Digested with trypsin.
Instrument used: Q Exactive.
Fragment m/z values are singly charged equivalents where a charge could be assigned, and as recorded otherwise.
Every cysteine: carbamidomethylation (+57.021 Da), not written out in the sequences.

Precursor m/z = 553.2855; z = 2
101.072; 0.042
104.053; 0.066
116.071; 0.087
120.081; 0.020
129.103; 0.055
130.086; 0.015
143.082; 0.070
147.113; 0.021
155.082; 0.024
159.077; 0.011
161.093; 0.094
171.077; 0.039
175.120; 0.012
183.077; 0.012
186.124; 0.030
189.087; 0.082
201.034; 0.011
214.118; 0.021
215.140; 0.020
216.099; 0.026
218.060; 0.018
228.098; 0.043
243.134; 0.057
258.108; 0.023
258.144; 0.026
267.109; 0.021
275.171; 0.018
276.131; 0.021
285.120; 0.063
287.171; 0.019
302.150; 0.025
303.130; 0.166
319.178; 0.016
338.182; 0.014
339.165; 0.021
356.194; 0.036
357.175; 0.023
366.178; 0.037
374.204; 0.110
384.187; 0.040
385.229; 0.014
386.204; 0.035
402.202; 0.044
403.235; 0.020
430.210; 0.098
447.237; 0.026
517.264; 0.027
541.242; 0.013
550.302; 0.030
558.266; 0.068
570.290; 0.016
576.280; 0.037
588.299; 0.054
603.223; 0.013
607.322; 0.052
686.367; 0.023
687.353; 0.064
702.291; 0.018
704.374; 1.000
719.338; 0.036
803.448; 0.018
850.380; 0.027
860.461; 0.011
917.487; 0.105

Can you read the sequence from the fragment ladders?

The 2+ precursor ion, m/z 553.2855, has neutral mass 1104.556 Da.

y ions, from the C-terminus, starting at water plus a proton (19.018):
y1 147.113: +128.095 = K
y2 275.171: +128.058 = Q
y3 403.235: +128.064 = Q
y4 550.302: +147.067 = F
y5 607.322: +57.020 = G
y6 704.374: +97.052 = P
y7 803.448: +99.074 = V
y8 860.461: +57.013 = G
y9 917.487: +57.026 = G
Interval from the last y ion to the full peptide (MH+): 188.08 = a gap, perhaps G + M, or S + T

b series, read from the N-terminus, starting from a proton (1.007):
b2 189.087: +188.080 = a gap, perhaps G + M, or S + T
b ion 303.130: +114.043 = tentatively N, or G + G
b ion 402.202: +99.072 = V

Putting the steps together: (188.080 Da)GGVPGFQQK. This is not a full sequence.

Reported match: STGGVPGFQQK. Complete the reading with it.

- ST: calculated 188.080, observed 188.080
The whole peptide comes to 1104.556 Da, against 1104.556 measured.

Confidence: very high
Assignments:
immonium Q	101.072
immonium F	120.081
y1-H2O	129.103
y1-NH3	130.086
y1	147.113
int(PG)	155.082
int(TG)	159.077
a2	161.093
b2-H2O	171.077
b2	189.087
int(GGV)	214.118
int(TGG)	216.099
b3-H2O	228.098
y2-NH3	258.144
y2	275.171
b4-H2O	285.120
int(PGF)	302.150
b4	303.130
a5	374.204
b5-H2O	384.187
y3-NH3	386.204
b5	402.202
y3	403.235
int(PGFQ)	430.210
y4	550.302
int(PGFQQ)	558.266
y5	607.322
y6-NH3	687.353
y6	704.374
y7	803.448
y8	860.461
y9	917.487